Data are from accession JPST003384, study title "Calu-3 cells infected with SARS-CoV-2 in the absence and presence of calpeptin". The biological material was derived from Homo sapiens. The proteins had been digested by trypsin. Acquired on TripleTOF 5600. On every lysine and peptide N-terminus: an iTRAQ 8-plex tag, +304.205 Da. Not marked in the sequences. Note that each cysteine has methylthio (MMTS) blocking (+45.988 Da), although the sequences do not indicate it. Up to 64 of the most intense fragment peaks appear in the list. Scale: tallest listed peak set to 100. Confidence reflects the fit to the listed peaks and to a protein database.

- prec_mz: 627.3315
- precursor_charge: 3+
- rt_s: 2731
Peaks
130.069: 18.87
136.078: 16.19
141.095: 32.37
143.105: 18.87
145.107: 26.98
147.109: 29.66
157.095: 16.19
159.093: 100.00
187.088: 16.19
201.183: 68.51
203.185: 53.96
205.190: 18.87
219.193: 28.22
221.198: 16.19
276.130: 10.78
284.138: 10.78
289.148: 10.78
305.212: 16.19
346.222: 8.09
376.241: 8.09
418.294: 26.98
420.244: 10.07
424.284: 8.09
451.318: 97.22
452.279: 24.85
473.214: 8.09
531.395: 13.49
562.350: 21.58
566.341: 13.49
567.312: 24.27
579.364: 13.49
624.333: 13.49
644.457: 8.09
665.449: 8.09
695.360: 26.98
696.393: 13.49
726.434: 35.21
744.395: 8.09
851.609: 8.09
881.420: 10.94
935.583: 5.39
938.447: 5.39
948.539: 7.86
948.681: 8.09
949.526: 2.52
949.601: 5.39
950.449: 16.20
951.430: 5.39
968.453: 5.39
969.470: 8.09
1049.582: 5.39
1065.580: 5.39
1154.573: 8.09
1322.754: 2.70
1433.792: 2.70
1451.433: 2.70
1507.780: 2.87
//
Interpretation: FDGAEGSWFQK
Estimated confidence: 0.99
Calculated monoisotopic mass: 1878.9726 Da | Error: +0.1 ppm | Matched intensity: 41% | Backbone bonds with an ion: 9 of 10 | Source protein: Rho guanine nucleotide exchange factor 1 (ARHGEF1, Q92888) | Location: 500-510
Identified fragments: 159.093 [imm. W]; 305.212 [cleaved tag]; 424.284 [a1]; 451.318 [y1]; 452.279 [b1]; 562.350 [y2-NH3]; 567.312 [b2]; 579.364 [y2]; 624.333 [b3]; 695.360 [b4]; 726.434 [y3]; 881.420 [b6]; 950.449 [b7-H2O]; 968.453 [b7]